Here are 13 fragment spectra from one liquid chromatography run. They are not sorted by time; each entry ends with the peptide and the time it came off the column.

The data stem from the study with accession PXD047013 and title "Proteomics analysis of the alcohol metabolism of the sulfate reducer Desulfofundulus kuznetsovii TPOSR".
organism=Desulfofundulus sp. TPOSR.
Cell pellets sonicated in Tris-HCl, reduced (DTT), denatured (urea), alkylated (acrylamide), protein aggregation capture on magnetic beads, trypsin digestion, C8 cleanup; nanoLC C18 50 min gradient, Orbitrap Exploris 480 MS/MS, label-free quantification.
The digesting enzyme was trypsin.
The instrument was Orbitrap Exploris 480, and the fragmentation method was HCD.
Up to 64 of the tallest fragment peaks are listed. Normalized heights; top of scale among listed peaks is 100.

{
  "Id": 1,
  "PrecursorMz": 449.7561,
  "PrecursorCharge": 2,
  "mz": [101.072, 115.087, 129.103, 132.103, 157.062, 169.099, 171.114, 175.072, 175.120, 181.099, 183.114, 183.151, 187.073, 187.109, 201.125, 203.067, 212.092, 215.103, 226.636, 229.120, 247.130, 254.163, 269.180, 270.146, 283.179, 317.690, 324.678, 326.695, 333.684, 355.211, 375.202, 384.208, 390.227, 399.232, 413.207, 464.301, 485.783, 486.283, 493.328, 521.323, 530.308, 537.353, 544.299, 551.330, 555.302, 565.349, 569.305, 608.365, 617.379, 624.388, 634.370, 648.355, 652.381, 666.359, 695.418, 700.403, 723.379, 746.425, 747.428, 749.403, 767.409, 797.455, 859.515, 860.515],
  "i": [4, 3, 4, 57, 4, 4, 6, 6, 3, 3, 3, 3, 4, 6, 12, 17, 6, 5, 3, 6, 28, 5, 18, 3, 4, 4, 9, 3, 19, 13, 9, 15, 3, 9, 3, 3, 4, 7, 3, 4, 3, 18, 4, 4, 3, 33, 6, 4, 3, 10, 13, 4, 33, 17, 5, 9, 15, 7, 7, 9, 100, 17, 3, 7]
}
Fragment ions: 132.103 is y1+ +L, 247.130 is y2+ +D, 544.299 is y5+ +PIS, 700.403 is y6+ +R, 797.455 is y7+ +P, 399.232 is y7++, 355.211 is b3+ +TPR, 226.636 is b4++ +P, 565.349 is b5+ +I, 283.179 is b5++, 652.381 is b6+ +S, 326.695 is b6++, 767.409 is b7+ +D, 384.208 is b7++, 229.120 is y2-H2O+, 390.227 is y7-H2O++, 181.099 is b2-H2O+, 634.370 is b6-H2O+, 317.690 is b6-H2O++, 749.403 is b7-H2O+, 375.202 is b7-H2O++, 171.114 is a2+, 537.353 is a5+, 624.388 is a6+, 175.072 is internal SD-CO, 183.114 is internal IS-H2O, 201.125 is internal IS, 203.067 is internal SD, 254.163 is internal PR, 413.207 is internal PISD, 464.301 is internal PRPI, 551.330 is internal PRPIS, 666.359 is internal PRPISD
Putative peptide: TPRPISDL
How sure: 99%
tR = 19.6 min

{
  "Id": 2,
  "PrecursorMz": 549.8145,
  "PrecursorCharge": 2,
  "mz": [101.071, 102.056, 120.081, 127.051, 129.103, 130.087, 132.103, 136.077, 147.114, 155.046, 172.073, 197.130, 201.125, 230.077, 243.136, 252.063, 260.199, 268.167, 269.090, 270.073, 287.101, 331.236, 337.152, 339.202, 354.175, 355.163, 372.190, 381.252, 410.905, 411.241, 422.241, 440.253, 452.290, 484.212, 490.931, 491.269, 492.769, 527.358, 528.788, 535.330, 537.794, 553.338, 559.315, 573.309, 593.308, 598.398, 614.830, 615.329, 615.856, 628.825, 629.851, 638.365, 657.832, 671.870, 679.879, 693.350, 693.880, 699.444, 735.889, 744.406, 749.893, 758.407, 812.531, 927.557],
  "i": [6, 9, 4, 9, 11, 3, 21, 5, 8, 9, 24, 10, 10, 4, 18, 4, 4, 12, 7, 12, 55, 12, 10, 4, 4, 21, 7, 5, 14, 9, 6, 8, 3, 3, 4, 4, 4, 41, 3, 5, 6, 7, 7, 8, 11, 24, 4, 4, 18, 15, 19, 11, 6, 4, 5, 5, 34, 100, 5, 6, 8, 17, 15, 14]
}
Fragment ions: 147.114 is y1+ +K, 260.199 is y2+ +I, 331.236 is y3+ +A, 527.358 is y5+ +PV, 598.398 is y6+ +A, 699.444 is y7+ +T, 812.531 is y8+ +I, 927.557 is y9+ +D, 172.073 is b2+ +GN, 287.101 is b3+ +D, 129.103 is y1-H2O+, 130.087 is y1-NH3+, 155.046 is b2-NH3+, 269.090 is b3-H2O+, 270.073 is b3-NH3+, 197.130 is internal PV, 230.077 is internal ND, 268.167 is internal APV, 381.252 is internal PVAI
Putative peptide: GNDITAPVAIK
How sure: 99%
tR = 20.2 min

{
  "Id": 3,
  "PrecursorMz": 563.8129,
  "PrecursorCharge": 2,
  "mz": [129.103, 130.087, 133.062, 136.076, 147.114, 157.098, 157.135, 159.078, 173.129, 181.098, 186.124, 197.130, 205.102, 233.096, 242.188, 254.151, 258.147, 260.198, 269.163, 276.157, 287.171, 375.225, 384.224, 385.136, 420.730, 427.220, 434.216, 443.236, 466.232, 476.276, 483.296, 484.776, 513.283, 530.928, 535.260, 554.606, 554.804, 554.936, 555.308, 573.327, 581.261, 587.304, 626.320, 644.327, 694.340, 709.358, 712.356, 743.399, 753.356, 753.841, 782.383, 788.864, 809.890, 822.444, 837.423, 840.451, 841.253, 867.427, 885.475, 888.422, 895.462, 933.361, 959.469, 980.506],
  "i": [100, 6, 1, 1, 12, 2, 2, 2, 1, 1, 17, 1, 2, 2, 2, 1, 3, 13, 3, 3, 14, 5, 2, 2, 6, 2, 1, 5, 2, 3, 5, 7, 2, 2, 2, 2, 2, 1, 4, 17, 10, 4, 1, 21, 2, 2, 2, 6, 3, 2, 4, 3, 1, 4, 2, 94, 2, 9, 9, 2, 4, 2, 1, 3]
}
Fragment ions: 147.114 is y1+ +K, 260.198 is y2+ +L, 375.225 is y3+ +D, 587.304 is y5+ +PD, 644.327 is y6+ +G, 743.399 is y7+ +V, 840.451 is y8+ +P, 420.730 is y8++, 484.776 is y9++ +K, 513.283 is y10++ +G, 159.078 is b2+ +TG, 287.171 is b3+ +K, 384.224 is b4+ +P, 483.296 is b5+ +V, 867.427 is b9+, 434.216 is b9++, 980.506 is b10+ +L, 129.103 is y1-H2O+, 130.087 is y1-NH3+, 242.188 is y2-H2O+, 626.320 is y6-H2O+, 822.444 is y8-H2O+, 269.163 is b3-H2O+, 554.804 is p-H2O++, 157.098 is internal VG, 186.124 is internal GK, 197.130 is internal PV, 254.151 is internal PVG, 385.136 is internal GPDD, 466.232 is internal PVGPD, 581.261 is internal PVGPDD
Putative peptide: TGKPVGPDDLK
How sure: 99%
tR = 11.5 min

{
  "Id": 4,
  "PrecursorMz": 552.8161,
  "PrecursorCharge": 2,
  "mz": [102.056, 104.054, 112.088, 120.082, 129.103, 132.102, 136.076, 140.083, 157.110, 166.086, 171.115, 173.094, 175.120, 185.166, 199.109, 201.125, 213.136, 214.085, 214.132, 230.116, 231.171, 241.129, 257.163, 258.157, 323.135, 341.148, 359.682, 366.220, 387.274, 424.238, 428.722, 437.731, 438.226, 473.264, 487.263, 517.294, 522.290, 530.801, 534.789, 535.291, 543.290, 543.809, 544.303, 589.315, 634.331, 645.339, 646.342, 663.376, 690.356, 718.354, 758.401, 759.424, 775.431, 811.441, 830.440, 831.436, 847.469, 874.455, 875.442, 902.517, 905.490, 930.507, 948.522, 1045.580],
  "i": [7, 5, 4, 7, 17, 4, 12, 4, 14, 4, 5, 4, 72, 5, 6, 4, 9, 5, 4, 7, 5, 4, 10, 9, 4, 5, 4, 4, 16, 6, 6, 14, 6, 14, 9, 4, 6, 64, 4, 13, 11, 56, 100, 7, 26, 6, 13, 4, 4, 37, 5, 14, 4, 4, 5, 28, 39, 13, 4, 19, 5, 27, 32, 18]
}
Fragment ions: 175.120 is y1+ +R, 387.274 is y3+ +LV, 663.376 is y5+ +FE, 847.469 is y7+ +PS, 424.238 is y7++, 948.522 is y8+ +T, 258.157 is b2+ +RT, 589.315 is b5+ +PSF, 718.354 is b6+ +E, 359.682 is b6++, 831.436 is b7+ +L, 930.507 is b8+ +V, 157.110 is y1-H2O+, 257.163 is y2-NH3+, 830.440 is y7-NH3+, 241.129 is b2-NH3+, 690.356 is a6+, 902.517 is a8+, 543.809 is p-H2O++, 544.303 is p-NH3++, 171.115 is internal TP-CO, 199.109 is internal TP, 102.056 is imm E, 112.088 is imm R-NH3, 120.082 is imm F
Putative peptide: RTPSFELVR
How sure: 99%
tR = 20.1 min

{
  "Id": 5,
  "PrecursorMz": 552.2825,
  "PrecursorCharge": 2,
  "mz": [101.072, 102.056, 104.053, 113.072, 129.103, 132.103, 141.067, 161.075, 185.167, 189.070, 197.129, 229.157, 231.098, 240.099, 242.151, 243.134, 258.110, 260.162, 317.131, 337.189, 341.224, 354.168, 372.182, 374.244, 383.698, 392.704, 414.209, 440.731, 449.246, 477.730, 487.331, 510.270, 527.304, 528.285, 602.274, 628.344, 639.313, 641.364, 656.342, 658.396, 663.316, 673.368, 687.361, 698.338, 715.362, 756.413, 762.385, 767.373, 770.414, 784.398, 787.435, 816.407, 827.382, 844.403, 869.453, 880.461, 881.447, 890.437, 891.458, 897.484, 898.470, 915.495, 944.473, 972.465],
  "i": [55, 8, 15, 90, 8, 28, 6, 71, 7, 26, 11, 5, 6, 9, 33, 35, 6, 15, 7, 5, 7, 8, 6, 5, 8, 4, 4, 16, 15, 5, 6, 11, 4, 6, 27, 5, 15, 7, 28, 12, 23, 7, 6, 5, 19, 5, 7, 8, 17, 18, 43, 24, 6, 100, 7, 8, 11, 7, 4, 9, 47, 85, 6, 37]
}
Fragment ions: 132.103 is y1+ +L, 260.162 is y2+ +Q, 658.396 is y5+ +RLE, 787.435 is y6+ +E, 915.495 is y7+ +Q, 189.070 is b2+ +GM, 317.131 is b3+ +Q, 602.274 is b5+ +ER, 715.362 is b6+ +L, 844.403 is b7+ +E, 972.465 is b8+ +Q, 242.151 is y2-H2O+, 243.134 is y2-NH3+, 372.182 is y3-NH3+, 641.364 is y5-NH3+, 770.414 is y6-NH3+, 897.484 is y7-H2O+, 898.470 is y7-NH3+, 449.246 is y7-H2O++, 698.338 is b6-NH3+, 827.382 is b7-NH3+, 477.730 is b8-H2O++, 161.075 is a2+, 687.361 is a6+, 816.407 is a7+, 944.473 is a8+, 240.099 is internal QE-H2O, 258.110 is internal QE, 414.209 is internal QER, 101.072 is imm Q, 102.056 is imm E, 104.053 is imm M
Putative peptide: GMQERLEQL
How sure: 99%
tR = 24.8 min

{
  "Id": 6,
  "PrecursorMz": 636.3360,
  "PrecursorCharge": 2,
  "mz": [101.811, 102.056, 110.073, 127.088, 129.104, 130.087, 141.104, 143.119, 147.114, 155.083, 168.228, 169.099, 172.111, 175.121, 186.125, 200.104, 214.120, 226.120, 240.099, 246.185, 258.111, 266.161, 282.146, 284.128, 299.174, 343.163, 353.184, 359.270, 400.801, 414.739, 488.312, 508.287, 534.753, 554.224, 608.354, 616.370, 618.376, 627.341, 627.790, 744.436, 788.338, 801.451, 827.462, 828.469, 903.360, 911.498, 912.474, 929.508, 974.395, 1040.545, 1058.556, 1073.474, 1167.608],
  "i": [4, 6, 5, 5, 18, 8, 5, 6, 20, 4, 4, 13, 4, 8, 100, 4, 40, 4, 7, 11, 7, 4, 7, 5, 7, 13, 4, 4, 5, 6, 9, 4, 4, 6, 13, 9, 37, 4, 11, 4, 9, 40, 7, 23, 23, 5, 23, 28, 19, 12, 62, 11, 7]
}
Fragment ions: 147.114 is y1+ +K, 246.185 is y2+ +V, 359.270 is y3+ +L, 488.312 is y4+ +E, 616.370 is y5+ +Q, 744.436 is y6+ +Q, 801.451 is y7+ +G, 929.508 is y8+ +Q, 1058.556 is y9+ +E, 214.120 is b2+ +NV, 343.163 is b3+ +E, 129.104 is y1-H2O+, 130.087 is y1-NH3+, 911.498 is y8-H2O+, 912.474 is y8-NH3+, 1040.545 is y9-H2O+, 186.125 is a2+, 627.341 is p-H2O++, 240.099 is internal EQ-H2O, 258.111 is internal EQ, 102.056 is imm E
Putative peptide: NVEQGQQELVK
How sure: 99%
tR = 13.2 min

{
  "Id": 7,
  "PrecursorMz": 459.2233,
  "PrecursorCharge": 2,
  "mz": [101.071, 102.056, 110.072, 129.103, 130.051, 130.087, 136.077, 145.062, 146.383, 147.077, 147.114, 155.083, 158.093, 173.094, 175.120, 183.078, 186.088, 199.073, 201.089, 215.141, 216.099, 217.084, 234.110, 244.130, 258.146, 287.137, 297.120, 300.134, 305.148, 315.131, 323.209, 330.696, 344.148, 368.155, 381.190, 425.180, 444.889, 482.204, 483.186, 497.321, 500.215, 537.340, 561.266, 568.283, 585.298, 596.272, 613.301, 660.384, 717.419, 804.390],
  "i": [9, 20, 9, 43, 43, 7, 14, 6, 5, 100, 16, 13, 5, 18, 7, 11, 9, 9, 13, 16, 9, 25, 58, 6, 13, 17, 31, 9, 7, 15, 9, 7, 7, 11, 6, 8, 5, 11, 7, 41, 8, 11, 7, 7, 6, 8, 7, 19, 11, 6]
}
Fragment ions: 147.077 is y1+ +Q, 234.110 is y2+ +S, 305.148 is y3+ +A, 201.089 is b2+ +EA, 315.131 is b3+ +N, 500.215 is b6+ +AGG, 613.301 is b7+ +I, 130.051 is y1-NH3+, 216.099 is y2-H2O+, 217.084 is y2-NH3+, 585.298 is y7-H2O+, 183.078 is b2-H2O+, 297.120 is b3-H2O+, 368.155 is b4-H2O+, 425.180 is b5-H2O+, 482.204 is b6-H2O+, 483.186 is b6-NH3+, 596.272 is b7-NH3+, 102.056 is a1+, 173.094 is a2+, 287.137 is a3+, 158.093 is internal AN-CO, 186.088 is internal AN, 300.134 is internal NAGG, 101.071 is imm Q
Putative peptide: EANAGGIASQ
How sure: 99%
tR = 10.7 min

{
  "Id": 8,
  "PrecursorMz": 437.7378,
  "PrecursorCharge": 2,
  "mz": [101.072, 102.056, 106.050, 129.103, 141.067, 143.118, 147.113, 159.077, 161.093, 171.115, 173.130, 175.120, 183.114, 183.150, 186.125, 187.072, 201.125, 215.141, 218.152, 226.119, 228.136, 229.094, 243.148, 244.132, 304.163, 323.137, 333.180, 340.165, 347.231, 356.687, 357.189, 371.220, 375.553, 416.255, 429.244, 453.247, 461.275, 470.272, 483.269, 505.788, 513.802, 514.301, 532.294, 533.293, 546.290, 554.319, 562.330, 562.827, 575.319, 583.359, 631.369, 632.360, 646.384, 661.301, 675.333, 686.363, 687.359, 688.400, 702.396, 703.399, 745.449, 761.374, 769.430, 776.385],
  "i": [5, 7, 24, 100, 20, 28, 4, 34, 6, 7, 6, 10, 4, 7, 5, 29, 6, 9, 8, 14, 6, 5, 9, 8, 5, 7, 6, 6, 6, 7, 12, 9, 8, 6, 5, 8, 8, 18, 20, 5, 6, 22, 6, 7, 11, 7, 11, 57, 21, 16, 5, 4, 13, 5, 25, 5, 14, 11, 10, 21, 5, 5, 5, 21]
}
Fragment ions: 106.050 is y1+ +S, 347.231 is y3+ +KI, 461.275 is y4+ +N, 575.319 is y5+ +N, 688.400 is y6+ +L, 187.072 is b2+ +GE, 769.430 is b7+, 201.125 is y2-H2O+, 159.077 is a2+, 102.056 is imm E
Putative peptide: GELNNKIS
How sure: 98%
tR = 10.8 min

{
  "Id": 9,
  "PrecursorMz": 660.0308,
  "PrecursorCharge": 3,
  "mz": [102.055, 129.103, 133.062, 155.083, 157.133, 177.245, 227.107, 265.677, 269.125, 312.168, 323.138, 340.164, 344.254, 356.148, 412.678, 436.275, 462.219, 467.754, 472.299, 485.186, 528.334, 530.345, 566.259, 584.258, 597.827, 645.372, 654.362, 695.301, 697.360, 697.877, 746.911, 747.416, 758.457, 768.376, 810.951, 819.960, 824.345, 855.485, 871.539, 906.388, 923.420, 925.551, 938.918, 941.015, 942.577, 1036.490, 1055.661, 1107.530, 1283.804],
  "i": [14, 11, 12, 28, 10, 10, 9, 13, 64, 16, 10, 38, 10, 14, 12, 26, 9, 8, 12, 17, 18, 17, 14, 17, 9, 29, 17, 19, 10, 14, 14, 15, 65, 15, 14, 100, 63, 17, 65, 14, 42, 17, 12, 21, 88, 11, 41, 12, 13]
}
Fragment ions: 530.345 is y4+, 265.677 is y4++, 645.372 is y5+ +D, 758.457 is y6+ +I, 871.539 is y7+ +L, 436.275 is y7++, 942.577 is y8+ +A, 1055.661 is y9+ +L, 528.334 is y9++, 819.960 is y14++, 855.485 is y15++ +A, 941.015 is y17++ +GN, 155.083 is b2+ +PG, 269.125 is b3+ +N, 340.164 is b4+ +A, 566.259 is b6+ +PE, 695.301 is b7+ +E, 824.345 is b8+ +E, 923.420 is b9+ +V, 1036.490 is b10+ +L, 1107.530 is b11+ +A, 129.103 is y1-H2O+, 925.551 is y8-NH3+, 810.951 is y14-H2O++, 323.138 is b4-NH3+, 906.388 is b9-NH3+, 312.168 is a4+, 654.362 is p-NH3+++, 356.148 is internal PEE, 485.186 is internal PEEE, 584.258 is internal PEEEV, 102.055 is imm E
Putative peptide: PGNAPEEEVLALIDRLNK
How sure: 99%
tR = 49.0 min

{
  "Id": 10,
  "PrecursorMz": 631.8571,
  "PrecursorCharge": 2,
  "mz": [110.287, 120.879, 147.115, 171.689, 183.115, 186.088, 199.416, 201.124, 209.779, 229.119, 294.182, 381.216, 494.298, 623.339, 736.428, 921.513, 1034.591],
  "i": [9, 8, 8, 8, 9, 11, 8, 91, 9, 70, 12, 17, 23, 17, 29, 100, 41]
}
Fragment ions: 147.115 is y1+ +K, 294.182 is y2+ +F, 381.216 is y3+ +S, 494.298 is y4+ +L, 623.339 is y5+ +E, 736.428 is y6+ +L, 921.513 is y8+ +GQ, 1034.591 is y9+ +L, 229.119 is b2+ +DL, 201.124 is a2+, 186.088 is internal GQ
Putative peptide: DLLGQLELSFK
How sure: 99%
tR = 49.1 min

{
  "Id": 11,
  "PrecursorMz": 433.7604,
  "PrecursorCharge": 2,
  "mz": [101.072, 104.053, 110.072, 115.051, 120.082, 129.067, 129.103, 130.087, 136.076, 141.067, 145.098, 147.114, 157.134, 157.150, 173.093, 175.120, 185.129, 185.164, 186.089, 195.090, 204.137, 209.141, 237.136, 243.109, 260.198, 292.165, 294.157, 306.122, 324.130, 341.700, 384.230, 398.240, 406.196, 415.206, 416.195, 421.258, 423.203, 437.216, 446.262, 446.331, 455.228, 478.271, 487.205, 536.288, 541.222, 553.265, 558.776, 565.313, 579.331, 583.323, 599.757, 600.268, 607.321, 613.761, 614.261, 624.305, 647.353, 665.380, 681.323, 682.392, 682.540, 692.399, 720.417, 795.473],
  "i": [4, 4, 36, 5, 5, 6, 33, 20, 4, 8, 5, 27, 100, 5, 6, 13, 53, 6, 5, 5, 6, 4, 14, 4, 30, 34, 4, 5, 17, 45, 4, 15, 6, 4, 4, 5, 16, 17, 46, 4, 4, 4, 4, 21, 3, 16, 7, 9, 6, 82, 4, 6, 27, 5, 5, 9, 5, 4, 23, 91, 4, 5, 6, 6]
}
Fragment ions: 147.114 is y1+ +K, 260.198 is y2+ +L, 446.262 is y4+ +GE, 583.323 is y5+ +H, 292.165 is y5++, 682.392 is y6+ +V, 341.700 is y6++, 795.473 is y7+ +I, 398.240 is y7++, 185.129 is b2+ +AI, 421.258 is b4+ +VH, 607.321 is b6+ +GE, 129.103 is y1-H2O+, 130.087 is y1-NH3+, 565.313 is y5-H2O+, 157.134 is a2+, 579.331 is a6+, 195.090 is internal HG, 209.141 is internal VH-CO, 237.136 is internal VH, 294.157 is internal VHG, 306.122 is internal HGE-H2O, 324.130 is internal HGE, 423.203 is internal VHGE, 437.216 is internal HGEL, 110.072 is imm H
Putative peptide: AIVHGELK
How sure: 99%
tR = 10.1 min

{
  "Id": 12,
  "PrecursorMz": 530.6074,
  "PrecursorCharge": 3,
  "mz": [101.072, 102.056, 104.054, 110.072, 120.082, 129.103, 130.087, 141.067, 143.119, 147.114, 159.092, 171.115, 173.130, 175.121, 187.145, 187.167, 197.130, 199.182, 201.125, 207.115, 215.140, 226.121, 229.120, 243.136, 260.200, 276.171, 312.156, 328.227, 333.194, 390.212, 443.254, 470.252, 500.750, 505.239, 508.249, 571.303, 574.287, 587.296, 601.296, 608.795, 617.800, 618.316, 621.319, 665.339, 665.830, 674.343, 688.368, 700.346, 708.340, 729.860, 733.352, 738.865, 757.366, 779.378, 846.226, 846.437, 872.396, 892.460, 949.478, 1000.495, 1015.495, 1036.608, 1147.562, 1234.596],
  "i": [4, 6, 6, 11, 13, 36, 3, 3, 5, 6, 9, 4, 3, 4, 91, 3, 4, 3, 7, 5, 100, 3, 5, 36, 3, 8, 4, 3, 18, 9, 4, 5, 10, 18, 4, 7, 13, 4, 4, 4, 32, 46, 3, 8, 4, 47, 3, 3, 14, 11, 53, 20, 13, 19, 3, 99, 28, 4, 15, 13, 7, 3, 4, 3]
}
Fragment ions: 147.114 is y1+ +K, 333.194 is y2+ +W, 470.252 is y3+ +H, 571.303 is y4+ +T, 700.346 is y5+ +E, 757.366 is y6+ +G, 872.396 is y7+ +D, 1000.495 is y8+ +K, 500.750 is y8++, 1147.562 is y9+ +F, 574.287 is y9++, 1234.596 is y10+ +S, 617.800 is y10++, 674.343 is y11++ +L, 738.865 is y12++ +E, 243.136 is b2+ +LE, 443.254 is b4+ +LS, 129.103 is y1-H2O+, 130.087 is y1-NH3+, 608.795 is y10-H2O++, 665.339 is y11-H2O++, 665.830 is y11-NH3++, 729.860 is y12-H2O++, 215.140 is a2+, 328.227 is a3+, 173.130 is internal LS-CO, 201.125 is internal LS, 276.171 is internal FK, 102.056 is imm E, 110.072 is imm H, 120.082 is imm F, 159.092 is imm W
Putative peptide: LELSFKDGETHWK
How sure: 99%
tR = 24.3 min

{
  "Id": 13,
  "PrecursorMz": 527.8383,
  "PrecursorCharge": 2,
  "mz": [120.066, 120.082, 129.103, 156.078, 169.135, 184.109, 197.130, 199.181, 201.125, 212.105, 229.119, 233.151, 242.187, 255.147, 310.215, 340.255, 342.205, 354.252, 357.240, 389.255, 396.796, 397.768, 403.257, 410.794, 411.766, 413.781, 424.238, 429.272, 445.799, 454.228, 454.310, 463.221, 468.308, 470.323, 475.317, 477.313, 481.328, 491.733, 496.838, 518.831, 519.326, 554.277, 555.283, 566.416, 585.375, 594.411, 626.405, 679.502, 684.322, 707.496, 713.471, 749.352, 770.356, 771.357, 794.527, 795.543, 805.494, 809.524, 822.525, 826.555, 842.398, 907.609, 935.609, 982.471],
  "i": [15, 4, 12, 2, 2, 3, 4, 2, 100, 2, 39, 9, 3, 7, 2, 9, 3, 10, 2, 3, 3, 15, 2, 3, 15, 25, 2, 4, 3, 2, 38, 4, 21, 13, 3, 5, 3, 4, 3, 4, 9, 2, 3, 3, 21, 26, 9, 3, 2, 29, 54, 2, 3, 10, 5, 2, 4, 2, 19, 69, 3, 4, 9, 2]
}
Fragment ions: 120.066 is y1+ +T, 233.151 is y2+ +I, 429.272 is y4+ +PV, 585.375 is y5+ +R, 713.471 is y6+ +K, 357.240 is y6++, 826.555 is y7+ +L, 413.781 is y7++, 470.323 is y8++ +I, 229.119 is b2+ +DI, 342.205 is b3+ +L, 626.405 is b5+ +KR, 822.525 is b7+ +PV, 411.766 is b7++, 935.609 is b8+ +I, 468.308 is b8++, 809.524 is y7-NH3+, 805.494 is b7-NH3+, 403.257 is b7-NH3++, 201.125 is a2+, 794.527 is a7+, 907.609 is a8+, 518.831 is p-H2O++, 519.326 is p-NH3++, 169.135 is internal PV-CO, 197.130 is internal PV, 242.187 is internal LK, 310.215 is internal PVI, 481.328 is internal KRPV
Putative peptide: DILKRPVIT
How sure: 99%
tR = 19.6 min